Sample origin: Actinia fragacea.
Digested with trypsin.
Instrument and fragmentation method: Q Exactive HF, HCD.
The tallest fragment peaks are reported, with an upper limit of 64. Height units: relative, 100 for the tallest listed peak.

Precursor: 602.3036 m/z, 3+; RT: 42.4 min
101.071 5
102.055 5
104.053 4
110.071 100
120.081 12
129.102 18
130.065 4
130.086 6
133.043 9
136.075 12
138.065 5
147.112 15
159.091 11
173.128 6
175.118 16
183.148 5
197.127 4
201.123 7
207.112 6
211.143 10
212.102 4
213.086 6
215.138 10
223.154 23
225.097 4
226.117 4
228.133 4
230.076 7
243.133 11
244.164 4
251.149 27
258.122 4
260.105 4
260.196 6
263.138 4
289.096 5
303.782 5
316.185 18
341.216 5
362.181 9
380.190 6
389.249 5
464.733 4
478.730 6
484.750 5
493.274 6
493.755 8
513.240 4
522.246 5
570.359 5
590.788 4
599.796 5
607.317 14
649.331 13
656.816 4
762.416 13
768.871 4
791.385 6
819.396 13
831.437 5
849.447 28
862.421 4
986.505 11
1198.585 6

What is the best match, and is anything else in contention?
1. HLEINPDHSIMETLR - near certain

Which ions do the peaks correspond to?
{"175.12": "y1", "389.25": "y3", "649.33": "y5", "762.42": "y6", "849.45": "y7", "986.51": "y8", "493.76": "y8 2+", "1198.59": "y10", "599.80": "y10 2+", "656.82": "y11 2+", "251.15": "b2", "380.19": "b3", "493.27": "b4", "607.32": "b5", "819.40": "b7", "478.73": "b8 2+", "522.25": "b9 2+", "831.44": "y7-H2O", "484.75": "y8-H2O 2+", "590.79": "y10-H2O 2+", "768.87": "y13-H2O 2+", "362.18": "b3-H2O", "513.24": "b9-H2O 2+", "223.15": "a2", "173.13": "int SI-CO", "197.13": "int TL-H2O", "201.12": "int SI", "212.10": "int NP", "213.09": "int PD", "215.14": "int TL", "225.10": "int HS", "228.13": "int IN", "243.13": "int LE", "102.06": "immonium E", "104.05": "immonium M", "110.07": "immonium H"}

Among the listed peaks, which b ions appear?
b2, b3, b4, b5, b7, b8 and b9.

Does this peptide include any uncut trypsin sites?
None present.

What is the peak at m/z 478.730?
At m/z 478.730 the ion is b8 2+, which denotes the first 8 residues (HLEINPDH), charge 2+.